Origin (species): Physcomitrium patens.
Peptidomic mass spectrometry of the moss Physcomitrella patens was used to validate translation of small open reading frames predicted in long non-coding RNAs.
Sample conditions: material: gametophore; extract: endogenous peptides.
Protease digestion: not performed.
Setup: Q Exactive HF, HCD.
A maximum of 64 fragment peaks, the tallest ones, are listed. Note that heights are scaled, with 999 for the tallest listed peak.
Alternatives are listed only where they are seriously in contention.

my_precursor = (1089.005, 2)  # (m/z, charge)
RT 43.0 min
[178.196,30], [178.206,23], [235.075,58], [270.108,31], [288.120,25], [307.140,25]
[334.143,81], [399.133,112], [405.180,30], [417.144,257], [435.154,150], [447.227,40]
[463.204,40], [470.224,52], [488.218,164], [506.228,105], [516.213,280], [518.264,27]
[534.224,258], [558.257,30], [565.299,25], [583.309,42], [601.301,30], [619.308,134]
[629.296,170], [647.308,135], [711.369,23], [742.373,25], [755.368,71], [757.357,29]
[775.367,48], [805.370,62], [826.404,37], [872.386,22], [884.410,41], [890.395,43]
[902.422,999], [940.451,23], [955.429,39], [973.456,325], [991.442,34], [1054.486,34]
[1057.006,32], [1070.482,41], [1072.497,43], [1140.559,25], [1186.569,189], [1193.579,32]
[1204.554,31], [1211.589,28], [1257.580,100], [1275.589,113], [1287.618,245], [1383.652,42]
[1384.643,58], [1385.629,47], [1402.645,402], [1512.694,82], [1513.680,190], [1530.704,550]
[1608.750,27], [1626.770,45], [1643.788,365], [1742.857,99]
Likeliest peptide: EASM(ox)VIQDTVNAPGERISDE, 0.99
Molecular formula: C88H145N25O37S
Matched intensity: 89%
Bonds covered: 12 of 19
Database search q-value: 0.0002
Protein: Uncharacterized protein (LOC112285801, A9SSU4)
Taxon: Physcomitrium patens
Observed mass: 2175.995 Da
Identified fragments: 463.204: y4; 619.308: y5; 805.370: y7; 902.422: y8; 973.456: y9; 1186.569: y11; 1287.618: y12; 1402.645: y13; 1530.704: y14; 1643.788: y15; 1742.857: y16; 288.120: b3; 435.154: b4; 534.224: b5; 647.308: b6; 775.367: b7; 890.395: b8; 991.442: b9; 1204.554: b11; 1275.589: b12; 601.301: y5-18; 884.410: y8-18; 1070.482: y10-17; 1384.643: y13-18; 1385.629: y13-17; 1512.694: y14-18; 1513.680: y14-17; 1626.770: y15-17; 270.108: b3-18; 417.144: b4-18; 470.224: b5-64; 516.213: b5-18; 583.309: b6-64; 629.296: b6-18; 711.369: b7-64; 757.357: b7-18; 872.386: b8-18; 1072.497: b10-18; 1140.559: b11-64; 1211.589: b12-64; 1257.580: b12-18; 506.228: a5; 1057.006: parent-64^2; 235.075: internal-SM(ox); 334.143: internal-SM(ox)V; 405.180: internal-ASM(ox)V; 447.227: internal-SM(ox)VI